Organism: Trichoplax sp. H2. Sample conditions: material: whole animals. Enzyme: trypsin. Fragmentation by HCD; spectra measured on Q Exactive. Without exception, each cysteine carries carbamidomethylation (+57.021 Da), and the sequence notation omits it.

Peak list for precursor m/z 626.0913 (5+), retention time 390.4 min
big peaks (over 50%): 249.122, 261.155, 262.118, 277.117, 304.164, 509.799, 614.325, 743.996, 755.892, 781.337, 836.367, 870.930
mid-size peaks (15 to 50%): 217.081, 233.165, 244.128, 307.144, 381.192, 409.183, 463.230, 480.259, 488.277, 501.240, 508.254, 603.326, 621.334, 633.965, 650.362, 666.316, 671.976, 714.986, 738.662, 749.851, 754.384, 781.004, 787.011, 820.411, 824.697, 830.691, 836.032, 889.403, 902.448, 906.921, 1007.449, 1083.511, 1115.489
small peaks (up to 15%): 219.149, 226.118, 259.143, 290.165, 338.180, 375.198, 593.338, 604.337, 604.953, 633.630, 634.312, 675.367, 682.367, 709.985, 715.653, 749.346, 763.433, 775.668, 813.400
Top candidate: GFGFVIFESEDSADKACEVHFHEINNK
Posterior probability: 0.99
Theoretical neutral mass: 3125.4189 Da | Share of listed intensity explained: 45% | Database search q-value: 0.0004 | Protein: RRM domain-containing protein (TRIADDRAFT_28865, B3S4I1) | Location: 135-161 | Order not fixed by the main ion series: G1-G3, S12-D14, A16-F21, H22-E23, N26-K27
Fragment ions: y2-NH3 244.128, y2 261.155, b3 262.118, internal GFV 304.164, y3 375.198, a4 381.192, b4 409.183, a5 480.259, y4 488.277, b5 508.254, b6-H2O 603.326, b6 621.334, y16+++ 633.630, y17+++ 671.976, y18+++ 714.986, y19+++ 743.996, y12++ 749.346, y12++ isotope 749.851, y6 754.384, y20+++ 787.011, y13++ 813.400, y21+++ 836.032, y21+++ isotope 836.367, y17++ 1007.449, y19++ 1115.489